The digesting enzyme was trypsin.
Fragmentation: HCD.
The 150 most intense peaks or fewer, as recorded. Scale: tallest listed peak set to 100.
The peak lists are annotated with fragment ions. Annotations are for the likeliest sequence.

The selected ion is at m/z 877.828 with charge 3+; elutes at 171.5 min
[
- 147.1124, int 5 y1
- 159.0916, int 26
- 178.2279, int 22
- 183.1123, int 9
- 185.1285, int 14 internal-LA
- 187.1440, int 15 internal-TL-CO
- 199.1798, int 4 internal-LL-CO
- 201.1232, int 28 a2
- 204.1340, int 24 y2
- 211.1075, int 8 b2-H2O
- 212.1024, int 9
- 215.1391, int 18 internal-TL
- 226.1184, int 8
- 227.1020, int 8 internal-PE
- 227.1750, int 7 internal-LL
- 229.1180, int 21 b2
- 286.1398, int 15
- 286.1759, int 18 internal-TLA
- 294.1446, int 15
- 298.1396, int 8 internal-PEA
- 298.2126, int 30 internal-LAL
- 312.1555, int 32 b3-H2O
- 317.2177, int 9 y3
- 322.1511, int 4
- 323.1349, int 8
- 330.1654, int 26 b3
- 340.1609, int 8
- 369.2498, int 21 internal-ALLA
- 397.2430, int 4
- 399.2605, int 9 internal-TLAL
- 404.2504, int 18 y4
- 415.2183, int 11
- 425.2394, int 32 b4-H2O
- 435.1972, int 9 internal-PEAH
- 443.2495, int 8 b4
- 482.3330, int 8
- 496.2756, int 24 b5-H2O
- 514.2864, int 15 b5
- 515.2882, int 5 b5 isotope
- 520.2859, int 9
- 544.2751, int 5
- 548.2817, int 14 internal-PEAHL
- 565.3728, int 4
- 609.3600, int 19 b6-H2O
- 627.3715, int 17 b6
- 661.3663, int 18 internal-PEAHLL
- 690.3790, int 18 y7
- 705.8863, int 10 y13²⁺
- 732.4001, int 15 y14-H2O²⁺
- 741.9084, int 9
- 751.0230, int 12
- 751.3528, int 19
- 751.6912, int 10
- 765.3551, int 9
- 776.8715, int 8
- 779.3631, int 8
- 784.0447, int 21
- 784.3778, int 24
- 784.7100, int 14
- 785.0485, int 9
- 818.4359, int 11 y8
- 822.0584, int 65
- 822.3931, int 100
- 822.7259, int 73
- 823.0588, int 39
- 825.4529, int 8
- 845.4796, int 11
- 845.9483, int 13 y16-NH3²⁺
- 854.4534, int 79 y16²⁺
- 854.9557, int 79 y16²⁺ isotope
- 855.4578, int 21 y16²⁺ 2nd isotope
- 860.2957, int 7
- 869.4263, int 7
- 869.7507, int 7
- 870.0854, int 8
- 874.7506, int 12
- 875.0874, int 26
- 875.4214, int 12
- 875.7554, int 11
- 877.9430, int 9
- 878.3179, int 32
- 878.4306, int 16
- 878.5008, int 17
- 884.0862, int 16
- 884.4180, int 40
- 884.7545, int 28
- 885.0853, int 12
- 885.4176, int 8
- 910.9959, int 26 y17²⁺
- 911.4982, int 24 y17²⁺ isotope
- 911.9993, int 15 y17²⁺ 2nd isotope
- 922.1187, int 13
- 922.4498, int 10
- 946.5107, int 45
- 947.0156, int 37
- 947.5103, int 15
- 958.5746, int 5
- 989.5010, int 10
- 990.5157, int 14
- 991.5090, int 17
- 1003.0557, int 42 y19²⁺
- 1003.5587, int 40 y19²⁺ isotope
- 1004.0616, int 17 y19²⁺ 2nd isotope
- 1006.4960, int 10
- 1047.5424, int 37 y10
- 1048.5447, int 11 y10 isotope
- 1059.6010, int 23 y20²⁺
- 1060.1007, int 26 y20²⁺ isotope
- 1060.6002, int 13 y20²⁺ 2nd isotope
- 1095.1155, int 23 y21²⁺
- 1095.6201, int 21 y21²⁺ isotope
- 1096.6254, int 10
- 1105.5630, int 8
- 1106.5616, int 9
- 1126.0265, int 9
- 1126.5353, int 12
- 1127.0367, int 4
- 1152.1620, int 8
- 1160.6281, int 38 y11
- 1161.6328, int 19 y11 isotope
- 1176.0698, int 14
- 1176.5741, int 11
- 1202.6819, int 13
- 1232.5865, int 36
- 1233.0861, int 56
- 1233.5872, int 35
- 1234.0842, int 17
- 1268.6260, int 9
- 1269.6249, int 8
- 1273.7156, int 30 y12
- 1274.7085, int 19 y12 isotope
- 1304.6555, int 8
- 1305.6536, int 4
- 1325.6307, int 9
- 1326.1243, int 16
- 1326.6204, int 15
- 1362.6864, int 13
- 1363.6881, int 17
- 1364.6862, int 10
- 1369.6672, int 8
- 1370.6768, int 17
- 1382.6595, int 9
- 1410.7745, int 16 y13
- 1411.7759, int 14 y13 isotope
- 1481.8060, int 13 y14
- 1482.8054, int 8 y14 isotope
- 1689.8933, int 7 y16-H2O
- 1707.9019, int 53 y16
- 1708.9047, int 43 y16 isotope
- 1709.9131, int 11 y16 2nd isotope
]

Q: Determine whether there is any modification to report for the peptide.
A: No, nothing to report.

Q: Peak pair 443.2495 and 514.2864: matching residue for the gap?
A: That is a gap of 71.0369, so it matches alanine (A) (residue mass 71.0371).

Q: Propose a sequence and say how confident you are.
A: EVTLALLALPEAHLLTQQGTQSLGK, 0.99

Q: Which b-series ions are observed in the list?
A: b2, b3, b4, b5 and b6.

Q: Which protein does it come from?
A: Nucleolar pre-ribosomal-associated protein 1 (Urb1, Q571H0), residues 1120 to 1144.